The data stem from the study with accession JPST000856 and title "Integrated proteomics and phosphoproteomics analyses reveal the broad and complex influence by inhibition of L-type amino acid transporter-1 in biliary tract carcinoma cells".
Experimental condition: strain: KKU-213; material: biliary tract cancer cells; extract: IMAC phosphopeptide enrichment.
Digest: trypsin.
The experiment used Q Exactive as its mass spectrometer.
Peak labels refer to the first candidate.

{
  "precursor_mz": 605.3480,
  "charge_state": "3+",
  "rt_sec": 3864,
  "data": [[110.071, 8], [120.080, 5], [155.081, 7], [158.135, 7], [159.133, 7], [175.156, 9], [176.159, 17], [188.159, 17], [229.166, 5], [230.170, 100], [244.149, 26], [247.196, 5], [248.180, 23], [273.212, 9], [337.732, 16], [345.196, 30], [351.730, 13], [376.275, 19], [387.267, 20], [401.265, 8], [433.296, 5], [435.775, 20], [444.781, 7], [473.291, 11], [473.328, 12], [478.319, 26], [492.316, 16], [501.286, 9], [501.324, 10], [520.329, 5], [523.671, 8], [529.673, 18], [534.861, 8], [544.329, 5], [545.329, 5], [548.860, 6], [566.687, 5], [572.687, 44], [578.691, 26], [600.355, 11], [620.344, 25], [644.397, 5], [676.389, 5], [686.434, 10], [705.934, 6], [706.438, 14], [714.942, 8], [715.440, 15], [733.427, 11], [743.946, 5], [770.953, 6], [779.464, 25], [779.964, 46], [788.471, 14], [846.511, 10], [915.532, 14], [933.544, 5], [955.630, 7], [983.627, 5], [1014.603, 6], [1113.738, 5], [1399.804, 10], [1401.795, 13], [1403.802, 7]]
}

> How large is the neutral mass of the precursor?
With 1.00728 as the proton mass, (m/z − 1.00728) × 3 = 1813.022 Da.

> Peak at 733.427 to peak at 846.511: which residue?
The separation is 113.084, consistent with leucine or isoleucine (L/I) at residue mass 113.084.

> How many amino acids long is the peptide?
A total of 9 residues.

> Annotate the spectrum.
y3+ +K(tmt)DE 620.344, y4+ +I 733.427, y5+ +L 846.511, b1+ +(tmt)-D 345.196, b2++ +K(tmt) 351.730, b3++ +V 401.265, y6-H3PO4+ 915.532, y7-H3PO4+ 1014.603, y8-H3PO4++ 686.434, b4-H3PO4++ 435.775, b5-H3PO4+ 983.627, b5-H3PO4++ 492.316, b6-H3PO4++ 548.860, prec-H3PO4+++ 572.687, cleaved tag 230.170

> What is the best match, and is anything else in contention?
#1 (tmt)-DK(tmt)VS(ph)LIK(tmt)DE [almost certain]